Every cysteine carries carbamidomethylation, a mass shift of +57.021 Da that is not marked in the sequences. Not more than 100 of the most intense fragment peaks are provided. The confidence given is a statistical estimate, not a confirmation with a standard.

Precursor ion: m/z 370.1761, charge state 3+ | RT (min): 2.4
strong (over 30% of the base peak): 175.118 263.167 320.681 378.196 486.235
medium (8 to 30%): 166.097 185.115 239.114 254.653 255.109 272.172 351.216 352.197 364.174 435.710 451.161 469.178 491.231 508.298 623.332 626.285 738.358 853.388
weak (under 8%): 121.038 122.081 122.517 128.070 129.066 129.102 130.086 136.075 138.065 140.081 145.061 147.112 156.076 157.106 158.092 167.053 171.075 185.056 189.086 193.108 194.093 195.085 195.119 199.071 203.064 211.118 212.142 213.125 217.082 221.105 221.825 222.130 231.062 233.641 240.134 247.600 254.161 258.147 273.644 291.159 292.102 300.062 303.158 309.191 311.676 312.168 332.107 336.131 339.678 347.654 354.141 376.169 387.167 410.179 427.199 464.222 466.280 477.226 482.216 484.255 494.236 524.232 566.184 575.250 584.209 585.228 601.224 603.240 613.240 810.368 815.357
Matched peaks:
175.118 → y1 +R
272.172 → y2 +P
185.115 → y3++ +P
263.167 → y4++ +R
320.681 → y5++ +D
378.196 → y6++ +D
435.710 → y7++ +D
486.235 → y8++ +T
239.114 → b2 +HT
354.141 → b3 +D
158.092 → y1-NH3
254.161 → y2-H2O
351.216 → y3-H2O
352.197 → y3-NH3
508.298 → y4-NH3
254.653 → y4-NH3++
623.332 → y5-NH3
311.676 → y5-H2O++
312.168 → y5-NH3++
738.358 → y6-NH3
853.388 → y7-NH3
427.199 → y7-NH3++
477.226 → y8-H2O++
221.105 → b2-H2O
336.131 → b3-H2O
451.161 → b4-H2O
566.184 → b5-H2O
410.179 → b7-H2O++
211.118 → a2
364.174 → parent-H2O+++
189.086 → internal TD-CO
199.071 → internal TD-H2O
217.082 → internal TD
231.062 → internal DD
332.107 → internal TDD
Best candidate: HTDDDRPPR (very high, 99%)
Chemical formula: C44H69N17O17 | Precursor error: +0.7 ppm | Share of listed intensity explained: 68% | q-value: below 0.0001 | Protein match: Eukaryotic translation initiation factor 3 subunit A (Eif3a, P23116) | Protein positions: 1011-1019 | Organism: Mus musculus | Precursor neutral mass: 1107.506 Da | Order taken from the database: none

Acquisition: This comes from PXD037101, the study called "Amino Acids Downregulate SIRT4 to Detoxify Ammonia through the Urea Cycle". The specimen is from Mus musculus. Experimental condition: material: liver; extract: carbamyl-lysine peptide immunoenrichment. The proteins were cleaved with trypsin. The fragmentation method was HCD, and the measurements were made on Orbitrap Fusion Lumos.